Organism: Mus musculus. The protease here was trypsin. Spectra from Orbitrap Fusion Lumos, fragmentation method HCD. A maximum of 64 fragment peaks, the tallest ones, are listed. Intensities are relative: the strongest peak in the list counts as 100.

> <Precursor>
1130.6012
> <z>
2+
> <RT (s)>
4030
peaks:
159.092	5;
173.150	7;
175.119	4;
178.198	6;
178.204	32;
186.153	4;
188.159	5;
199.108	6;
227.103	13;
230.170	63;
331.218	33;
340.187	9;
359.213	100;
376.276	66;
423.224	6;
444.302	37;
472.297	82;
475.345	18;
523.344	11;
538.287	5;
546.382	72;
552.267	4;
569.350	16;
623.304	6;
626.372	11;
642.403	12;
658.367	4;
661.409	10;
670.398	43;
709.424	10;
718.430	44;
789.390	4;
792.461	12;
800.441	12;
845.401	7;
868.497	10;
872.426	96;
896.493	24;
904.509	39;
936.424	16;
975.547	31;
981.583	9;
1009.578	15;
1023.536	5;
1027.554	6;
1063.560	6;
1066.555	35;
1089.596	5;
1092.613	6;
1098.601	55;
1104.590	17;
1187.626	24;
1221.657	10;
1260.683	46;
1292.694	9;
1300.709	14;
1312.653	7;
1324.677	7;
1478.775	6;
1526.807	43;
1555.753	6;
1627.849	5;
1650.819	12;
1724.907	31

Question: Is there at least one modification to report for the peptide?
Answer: Yep: a TMT 6/10/11-plex tag on the N-terminus, oxidation on M8 and a TMT 6/10/11-plex tag on K16.

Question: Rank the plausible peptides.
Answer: [TMT6plex]-ELPTPELM[Oxidation]EAWGDAVK[TMT6plex] - 99%

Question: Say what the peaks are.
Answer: {"y1": 376.276, "y2": 475.345, "y3": 546.382, "y4": 661.409, "y5": 718.430, "y6": 904.509, "y7": 975.547, "y8": 1104.590, "b1": 359.213, "b2": 472.297, "b3": 569.350, "b4": 670.398, "b6": 896.493, "b7": 1009.578, "y9-CH4SO": 1187.626, "y10-CH4SO": 1300.709, "y12-CH4SO": 1526.807, "y13-CH4SO": 1627.849, "y14-CH4SO": 1724.907, "b8-CH4SO": 1092.613, "b9-CH4SO": 1221.657, "b10-CH4SO": 1292.694, "b11-CH4SO": 1478.775, "b13-CH4SO": 1650.819, "a1": 331.218, "a2": 444.302, "a4": 642.403, "a6": 868.497, "a7": 981.583, "precursor-CH4SO²⁺": 1098.601, "PT internal": 199.108, "PE internal": 227.103, "PEL internal": 340.187, "PTPEL internal": 538.287, "imm W": 159.092, "intact tag": 230.170}

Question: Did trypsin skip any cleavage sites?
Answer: The peptide contains none.

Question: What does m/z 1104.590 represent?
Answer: What appears at m/z 1104.590 is y8, namely the last 8 residues (EAWGDAVK), charge 1+.

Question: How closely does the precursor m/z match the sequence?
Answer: From the calculated m/z, 1130.6004, an error of +0.7 ppm follows.